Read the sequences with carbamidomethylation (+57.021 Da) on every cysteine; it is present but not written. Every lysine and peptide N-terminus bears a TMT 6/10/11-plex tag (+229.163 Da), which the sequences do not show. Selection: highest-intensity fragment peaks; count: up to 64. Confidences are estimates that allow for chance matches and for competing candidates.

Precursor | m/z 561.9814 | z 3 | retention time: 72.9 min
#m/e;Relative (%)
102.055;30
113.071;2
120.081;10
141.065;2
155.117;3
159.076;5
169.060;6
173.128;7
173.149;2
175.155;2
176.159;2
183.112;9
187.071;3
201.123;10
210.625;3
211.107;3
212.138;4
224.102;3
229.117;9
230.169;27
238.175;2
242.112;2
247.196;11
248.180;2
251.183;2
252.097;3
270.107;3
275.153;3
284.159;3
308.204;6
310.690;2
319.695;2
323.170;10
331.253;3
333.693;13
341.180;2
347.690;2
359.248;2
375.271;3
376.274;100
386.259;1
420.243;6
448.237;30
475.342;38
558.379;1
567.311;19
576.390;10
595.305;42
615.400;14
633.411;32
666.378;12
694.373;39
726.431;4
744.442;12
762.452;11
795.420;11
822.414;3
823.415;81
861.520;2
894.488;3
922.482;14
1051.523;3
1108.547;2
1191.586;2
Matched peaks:
y1 376.274
b4 823.415
b2 595.305
b3 694.373
y2 475.342
y4 633.411
b1 448.237
E immonium 102.055
intact tag 230.169
a2 567.311
b5 922.482
y4-18 615.400
y5-18 744.442
a3 666.378
a4 795.420
y5 762.452
F immonium 120.081
y3 576.390
int TV 201.123
int TV-18 183.112
int VE 229.117
int TV-28 173.128
y4-18(2+) 308.204
a1 420.243
int EG-18 169.060
int GT 159.076
b6 1051.523
int EG 187.071
a5 894.488
int VE-18 211.107
y2(2+) 238.175
int GT-18 141.065
y6 861.520
y1-17 359.248
b7 1108.547
b8-18 1191.586
y3-18 558.379
Leading candidate: W[Dioxidation]FVEVEGTVK (fairly confident, 90%)
Chemical formula: C73[13C]8H124N14[15N]2O22
Calculated mass: 1682.9285 Da
Matched intensity: 87%
Source protein: Acetyl-CoA carboxylase 1 (Acaca, Q5SWU9)
Observed mass: 1682.922 Da
Order taken from the database: none

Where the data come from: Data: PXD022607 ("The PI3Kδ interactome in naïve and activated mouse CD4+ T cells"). organism=Mus musculus. Experimental condition: material: CD4+ T cell blasts; extract: streptavidin affinity purification; mixed: p110δ-AviTag vs control pull-down, unstimulated vs TCR-stimulated. Protease: trypsin. The instrument was Q Exactive Plus, and the fragmentation method was HCD.